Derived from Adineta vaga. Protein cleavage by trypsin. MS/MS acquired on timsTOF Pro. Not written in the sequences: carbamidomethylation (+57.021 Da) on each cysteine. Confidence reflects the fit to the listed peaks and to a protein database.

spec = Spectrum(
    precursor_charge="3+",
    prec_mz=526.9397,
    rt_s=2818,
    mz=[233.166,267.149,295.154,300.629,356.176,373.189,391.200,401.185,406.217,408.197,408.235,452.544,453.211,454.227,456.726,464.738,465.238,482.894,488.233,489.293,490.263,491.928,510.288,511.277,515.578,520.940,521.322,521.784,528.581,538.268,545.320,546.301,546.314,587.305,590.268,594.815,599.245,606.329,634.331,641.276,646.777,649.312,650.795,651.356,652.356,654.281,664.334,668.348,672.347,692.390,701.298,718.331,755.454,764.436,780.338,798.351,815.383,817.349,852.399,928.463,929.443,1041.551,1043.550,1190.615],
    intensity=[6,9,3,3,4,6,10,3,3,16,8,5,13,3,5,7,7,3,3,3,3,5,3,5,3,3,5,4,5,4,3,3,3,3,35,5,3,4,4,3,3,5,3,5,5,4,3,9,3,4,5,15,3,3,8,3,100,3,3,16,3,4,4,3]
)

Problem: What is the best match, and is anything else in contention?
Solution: DKFFILPQHYDR
Probability correct: 99%
Next best: none found

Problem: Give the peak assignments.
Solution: 373.189 (b3-H2O), 391.200 (b3), 408.197 (y6^2), 453.211 (y3), 464.738 (y7^2), 465.238 (y7^2 iso1), 520.940 (precursor-H2O^3), 538.268 (b4), 590.268 (y4), 594.815 (y9^2), 634.331 (b5-NH3), 641.276 (int. PQHYD), 651.356 (b5), 668.348 (y10^2), 701.298 (y5-NH3), 718.331 (y5), 764.436 (b6), 798.351 (y6-NH3), 815.383 (y6), 928.463 (y7), 1041.551 (y8)

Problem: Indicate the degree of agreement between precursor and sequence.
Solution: The theoretical m/z is 526.9403, which gives an error of -1.1 ppm.

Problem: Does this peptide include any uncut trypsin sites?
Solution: 1 left uncut: after K2.

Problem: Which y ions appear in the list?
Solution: y3, y4, y5, y6, y7, y8, y9 and y10.